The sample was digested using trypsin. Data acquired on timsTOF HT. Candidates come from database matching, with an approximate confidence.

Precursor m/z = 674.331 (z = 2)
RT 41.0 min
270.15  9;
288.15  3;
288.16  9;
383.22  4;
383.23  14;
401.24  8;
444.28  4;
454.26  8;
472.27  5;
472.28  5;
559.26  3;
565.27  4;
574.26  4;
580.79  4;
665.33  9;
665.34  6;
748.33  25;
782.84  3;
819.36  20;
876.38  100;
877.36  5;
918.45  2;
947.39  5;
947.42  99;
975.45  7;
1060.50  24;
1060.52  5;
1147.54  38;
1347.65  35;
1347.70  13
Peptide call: SLSIAGAN(-nh3)GSSASSR
Probability: 35%
Close rivals: anything else (confidence 65%)
Neutral mass: 1346.647 Da
Ions assigned: 270.15 (b3-H2O), 288.16 (b3), 383.23 (b4-H2O), 401.24 (b4), 444.28 (a5), 454.26 (b5-H2O), 472.27 (b5), 565.27 (y13-H2O 2+), 574.26 (y13 2+), 665.33 (p-H2O 2+), 748.33 (y8), 819.36 (y9), 876.38 (y10), 947.42 (y11), 1060.50 (y12), 1147.54 (y13), 1347.65 (p)